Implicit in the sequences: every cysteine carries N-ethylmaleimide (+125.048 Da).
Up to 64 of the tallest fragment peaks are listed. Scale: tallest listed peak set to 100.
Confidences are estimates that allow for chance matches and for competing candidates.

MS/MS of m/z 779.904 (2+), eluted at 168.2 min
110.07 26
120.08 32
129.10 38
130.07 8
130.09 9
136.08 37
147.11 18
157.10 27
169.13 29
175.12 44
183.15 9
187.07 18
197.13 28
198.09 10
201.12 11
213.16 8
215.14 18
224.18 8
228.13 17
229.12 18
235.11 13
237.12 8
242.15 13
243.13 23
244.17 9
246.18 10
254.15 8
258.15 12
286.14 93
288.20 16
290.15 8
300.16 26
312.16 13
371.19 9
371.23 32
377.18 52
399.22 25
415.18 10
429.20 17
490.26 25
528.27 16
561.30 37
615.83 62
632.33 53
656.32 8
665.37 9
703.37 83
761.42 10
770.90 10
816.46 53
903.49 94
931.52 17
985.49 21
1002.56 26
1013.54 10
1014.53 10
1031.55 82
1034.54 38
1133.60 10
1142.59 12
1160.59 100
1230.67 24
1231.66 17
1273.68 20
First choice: VGEIEQSLAAAISDR (0.99)
Monoisotopic mass: 1557.7999 Da; Explained intensity: 64%; Bonds covered: 13 of 14; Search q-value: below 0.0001; Source protein: Leucine-rich repeat, isoform F (LRR, A0A0B4KEE7); Residues: 845-859; Protein's organism: Drosophila melanogaster; Observed mass: 1557.793 Da; Order not fixed by the main ion series: V1-G2
Ions assigned: a2 = 129.10 | b2 = 157.10 | y1 = 175.12 | internal GE = 187.07 | internal SL = 201.12 | internal EI-CO = 215.14 | internal EI = 243.13 | a3 = 258.15 | b3 = 286.14 | y2 = 290.15 | internal GEI = 300.16 | internal IEQ = 371.19 | a4 = 371.23 | y3 = 377.18 | b4 = 399.22 | internal GEIE = 429.20 | y4 = 490.26 | b5 = 528.27 | y5 = 561.30 | y6 = 632.33 | b6 = 656.32 | y7 = 703.37 | precursor-H2O^2 = 770.90 | y8 = 816.46 | y9 = 903.49 | y10-H2O = 1013.54 | y10-NH3 = 1014.53 | y10 = 1031.55 | y11-H2O = 1142.59 | y11 = 1160.59 | y12 = 1273.68

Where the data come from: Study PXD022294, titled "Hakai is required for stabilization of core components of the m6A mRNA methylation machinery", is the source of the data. organism=Drosophila melanogaster. Sample details: strain: S2R+; material: cells; genotype: control knockdown (lacZ dsRNA). Digestion protease: trypsin. Precursors were fragmented using HCD; instrument: Q Exactive Plus.